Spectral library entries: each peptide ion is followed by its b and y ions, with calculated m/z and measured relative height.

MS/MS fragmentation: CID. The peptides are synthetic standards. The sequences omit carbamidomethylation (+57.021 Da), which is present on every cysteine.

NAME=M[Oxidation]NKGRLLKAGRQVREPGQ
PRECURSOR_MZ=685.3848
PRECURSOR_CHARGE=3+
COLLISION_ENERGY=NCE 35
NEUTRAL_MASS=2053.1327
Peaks
	204.0979 18 = y2
	262.0856 11 = b2
	301.1506 154 = y3
	302.1552 34 = b5^2
	343.1850 38 = y6^2
	390.1806 17 = b3
	407.2143 6 = y7^2
	415.2393 7 = b7^2
	430.1932 196 = y4
	447.2020 26 = b4
	479.2867 65 = b8^2
	485.2649 77 = y8^2
	513.7756 120 = y9^2
	514.8053 114 = b9^2
	543.3160 59 = b10^2
	549.2941 124 = y10^2
	586.2944 129 = y5
	603.3032 242 = b5
	613.3416 175 = y11^2
	621.3666 999 = b11^2
	669.8837 98 = y12^2
	685.3628 18 = y6
	685.3959 18 = b12^2
	716.3872 9 = b6
	726.4257 277 = y13^2
	734.9301 25 = b13^2
	804.4763 82 = y14^2
	813.4213 406 = y7
	829.4713 23 = b7
	832.9870 95 = y15^2
	877.5020 105 = b15^2
	897.0345 20 = y16^2
	954.0559 67 = y17^2
	954.5391 67 = b17^2
	957.5662 13 = b8
	969.5225 9 = y8
	1026.5439 9 = y9
	1028.6034 33 = b9
	1097.5811 9 = y10
	1241.7260 5 = b11
	1369.7845 3 = b12

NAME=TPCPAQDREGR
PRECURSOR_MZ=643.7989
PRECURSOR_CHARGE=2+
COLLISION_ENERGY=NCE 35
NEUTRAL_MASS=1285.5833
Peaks
	232.1404 394 = y2
	361.1830 325 = y3
	416.2070 88 = y7^2
	456.1911 111 = b4
	464.7334 392 = y8^2
	517.2841 999 = y4
	528.2324 40 = b9^2
	544.7487 796 = y9^2
	593.2751 232 = y10^2
	632.3110 202 = y5
	655.2868 78 = b6
	770.3138 934 = b7
	928.4595 79 = y8
	1055.4575 747 = b9
	1112.4789 111 = b10

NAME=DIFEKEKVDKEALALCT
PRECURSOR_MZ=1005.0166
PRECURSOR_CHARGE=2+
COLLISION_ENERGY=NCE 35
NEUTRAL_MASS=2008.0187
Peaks
	280.0962 2 = y2
	376.1867 7 = b3
	393.1802 13 = y3
	453.2417 3 = y8^2
	464.2173 14 = y4
	495.2687 2 = b8^2
	505.2293 15 = b4
	510.7552 2 = y9^2
	560.2894 3 = y10^2
	577.3014 11 = y5
	624.3369 3 = y11^2
	633.3243 19 = b5
	648.3385 9 = y6
	681.3510 7 = b11^2
	716.8696 12 = b12^2
	752.9056 42 = y13^2
	762.3668 49 = b6
	773.4116 81 = b13^2
	777.3811 9 = y7
	808.9302 183 = b14^2
	817.4269 28 = y14^2
	865.4722 432 = b15^2
	890.4618 59 = b7
	890.9611 59 = y15^2
	905.4761 87 = y8
	945.4875 999 = b16^2
	947.5032 197 = y16^2
	989.5302 45 = b8
	1020.5031 30 = y9
	1104.5571 112 = b9
	1119.5714 38 = y10
	1232.6521 32 = b10
	1247.6664 36 = y11
	1361.6947 28 = b11
	1376.7090 28 = y12
	1432.7318 54 = b12
	1504.8040 12 = y13
	1545.8159 98 = b13
	1616.8530 66 = b14
	1633.8466 4 = y14
	1729.9371 30 = b15
	1780.9149 1 = y15

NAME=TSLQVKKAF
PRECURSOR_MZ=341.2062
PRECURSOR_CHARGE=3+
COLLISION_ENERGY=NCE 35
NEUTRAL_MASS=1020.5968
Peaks
	166.0863 15 = y1
	183.1128 1 = y3^2
	189.0870 171 = b2
	237.1234 7 = y2
	296.6945 17 = y5^2
	302.1711 3 = b3
	360.7238 45 = y6^2
	365.2183 5 = y3
	393.2476 1 = b7^2
	417.2658 999 = y7^2
	428.7662 17 = b8^2
	430.2296 3 = b4
	460.7818 940 = y8^2
	493.3133 9 = y4
	529.2980 1 = b5
	592.3817 13 = y5
	657.3930 1 = b6
	720.4403 3 = y6

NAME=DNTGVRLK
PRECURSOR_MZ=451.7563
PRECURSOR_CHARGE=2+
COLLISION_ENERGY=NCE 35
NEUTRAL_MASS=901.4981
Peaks
	147.1128 40 = y1
	230.0771 184 = b2
	258.1868 8 = y4^2
	260.1969 39 = y2
	286.6976 30 = y5^2
	322.1616 13 = b6^2
	331.1248 176 = b3
	337.2214 188 = y6^2
	378.7036 32 = b7^2
	388.1463 35 = b4
	394.2429 999 = y7^2
	416.2980 245 = y3
	487.2147 14 = b5
	515.3664 115 = y4
	572.3879 524 = y5
	643.3158 100 = b6
	673.4355 333 = y6
	756.3999 173 = b7
	787.4785 11 = y7

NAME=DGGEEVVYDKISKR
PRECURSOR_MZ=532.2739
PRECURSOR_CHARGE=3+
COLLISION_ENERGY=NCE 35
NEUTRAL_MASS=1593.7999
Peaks
	173.0557 64 = b2
	175.1190 30 = y1
	195.6266 3 = y3^2
	230.0771 73 = b3
	252.1686 9 = y4^2
	303.2139 12 = y2
	316.2161 97 = y5^2
	359.1198 74 = b4
	373.7296 51 = y6^2
	390.2459 74 = y3
	455.2613 419 = y7^2
	488.1623 105 = b5
	503.3300 50 = y4
	504.7955 703 = y8^2
	554.3297 476 = y9^2
	587.2308 44 = b6
	603.2878 10 = b11^2
	618.8510 999 = y10^2
	631.4250 38 = y5
	683.3723 314 = y11^2
	686.2991 40 = b7
	710.8514 15 = b13^2
	711.8830 761 = y12^2
	740.3937 94 = y13^2
	746.4519 35 = y6
	849.3625 8 = b8
	909.5153 19 = y7
	964.3894 13 = b9
	1008.5837 5 = y8
	1092.4844 7 = b10
	1205.5685 1 = b11
	1292.6005 1 = b12

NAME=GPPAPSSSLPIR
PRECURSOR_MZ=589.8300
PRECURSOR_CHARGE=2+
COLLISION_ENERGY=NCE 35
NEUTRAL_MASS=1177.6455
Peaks
	175.1190 3 = y1
	252.1343 63 = b3
	288.2030 3 = y2
	323.1714 277 = b4
	380.2216 1 = y7^2
	385.2558 80 = y3
	420.2242 13 = b5
	428.7480 54 = y8^2
	464.2665 4 = y9^2
	498.3398 23 = y4
	507.2562 11 = b6
	512.7929 112 = y10^2
	561.3193 47 = y11^2
	585.3719 17 = y5
	594.2882 1 = b7
	672.4039 22 = y6
	681.3203 19 = b8
	759.4359 30 = y7
	794.4043 57 = b9
	856.4887 999 = y8
	891.4570 3 = b10
	927.5258 85 = y9
	1004.5411 13 = b11
	1024.5786 427 = y10